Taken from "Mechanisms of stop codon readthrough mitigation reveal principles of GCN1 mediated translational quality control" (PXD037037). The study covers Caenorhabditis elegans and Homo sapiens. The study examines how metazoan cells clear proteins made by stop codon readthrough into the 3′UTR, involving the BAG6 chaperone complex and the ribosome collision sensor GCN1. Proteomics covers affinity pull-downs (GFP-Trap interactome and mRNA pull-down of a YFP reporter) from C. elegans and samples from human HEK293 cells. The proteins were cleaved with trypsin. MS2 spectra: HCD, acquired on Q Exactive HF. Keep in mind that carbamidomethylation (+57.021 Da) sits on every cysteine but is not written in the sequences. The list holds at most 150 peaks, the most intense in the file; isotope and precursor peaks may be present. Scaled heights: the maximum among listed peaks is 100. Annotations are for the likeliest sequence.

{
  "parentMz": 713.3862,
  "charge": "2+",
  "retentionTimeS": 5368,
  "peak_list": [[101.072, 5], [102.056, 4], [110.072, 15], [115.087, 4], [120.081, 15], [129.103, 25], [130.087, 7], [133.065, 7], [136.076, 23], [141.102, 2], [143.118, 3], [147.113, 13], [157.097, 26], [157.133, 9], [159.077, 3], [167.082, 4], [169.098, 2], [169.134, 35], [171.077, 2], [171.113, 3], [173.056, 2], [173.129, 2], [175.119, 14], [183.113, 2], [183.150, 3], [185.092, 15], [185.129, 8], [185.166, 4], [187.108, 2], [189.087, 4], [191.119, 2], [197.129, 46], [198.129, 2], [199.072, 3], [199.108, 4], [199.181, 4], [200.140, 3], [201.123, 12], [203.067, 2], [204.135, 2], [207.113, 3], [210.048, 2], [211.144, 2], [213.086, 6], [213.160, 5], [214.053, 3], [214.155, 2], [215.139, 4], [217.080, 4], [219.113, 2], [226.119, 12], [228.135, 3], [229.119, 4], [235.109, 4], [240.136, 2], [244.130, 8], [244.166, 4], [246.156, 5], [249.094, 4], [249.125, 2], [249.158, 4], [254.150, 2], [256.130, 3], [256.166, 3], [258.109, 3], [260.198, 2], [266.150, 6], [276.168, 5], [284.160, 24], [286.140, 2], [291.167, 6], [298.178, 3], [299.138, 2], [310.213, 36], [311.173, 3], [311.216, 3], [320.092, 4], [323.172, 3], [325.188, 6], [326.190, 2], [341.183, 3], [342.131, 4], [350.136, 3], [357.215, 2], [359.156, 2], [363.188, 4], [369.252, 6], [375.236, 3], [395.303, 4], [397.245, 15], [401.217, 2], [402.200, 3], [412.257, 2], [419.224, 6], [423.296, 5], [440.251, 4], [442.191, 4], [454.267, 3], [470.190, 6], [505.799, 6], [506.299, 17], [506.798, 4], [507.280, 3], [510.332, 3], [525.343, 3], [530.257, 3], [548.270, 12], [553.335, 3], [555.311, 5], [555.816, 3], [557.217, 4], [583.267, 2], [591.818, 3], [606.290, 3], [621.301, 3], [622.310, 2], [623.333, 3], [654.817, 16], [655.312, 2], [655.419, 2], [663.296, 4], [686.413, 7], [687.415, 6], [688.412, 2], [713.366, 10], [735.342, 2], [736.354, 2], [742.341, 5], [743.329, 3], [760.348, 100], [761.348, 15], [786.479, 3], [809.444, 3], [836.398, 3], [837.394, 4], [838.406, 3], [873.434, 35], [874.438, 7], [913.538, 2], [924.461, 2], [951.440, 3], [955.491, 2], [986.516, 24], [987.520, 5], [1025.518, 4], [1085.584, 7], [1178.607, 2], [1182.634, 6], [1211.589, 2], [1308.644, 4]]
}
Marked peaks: 147.11 (y1 +K) | 204.14 (y2 +G) | 291.17 (y3 +S) | 419.22 (y4 +Q) | 548.27 (y5 +E) | 663.30 (y6 +D) | 760.35 (y7 +P) | 873.43 (y8 +I) | 986.52 (y9 +I) | 1085.58 (y10 +V) | 1182.63 (y11 +P) | 591.82 (y11(2+)) | 157.10 (b2 +GV) | 244.13 (b3 +S) | 341.18 (b4 +P) | 440.25 (b5 +V) | 553.34 (b6 +I) | 130.09 (y1-17) | 187.11 (y2-17) | 401.22 (y4-18) | 402.20 (y4-17) | 530.26 (y5-18) | 742.34 (y7-18) | 743.33 (y7-17) | 226.12 (b3-18) | 323.17 (b4-18) | 129.10 (a2) | 412.26 (a5) | 525.34 (a6) | 266.15 (int(VSP-18)) | 284.16 (int(VSP)) | 310.21 (int(PVI)) | 342.13 (int(PDE)) | 397.25 (int(SPVI)) | 423.30 (int(PVII)) | 470.19 (int(PDEQ)) | 557.22 (int(PDEQS)) | 101.07 (Q immonium) | 102.06 (E immonium) | 311.22 (int(PVI) iso1) | 761.35 (y7 iso1) | 874.44 (y8 iso1) | 987.52 (y9 iso1)
Top hit: GVSPVIIPDEQSGK (confidence 99%)
Modified residues: none
Intensity explained: 47%
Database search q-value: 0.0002
Organism: Caenorhabditis elegans
Residues whose order the peaks leave open: G1-V2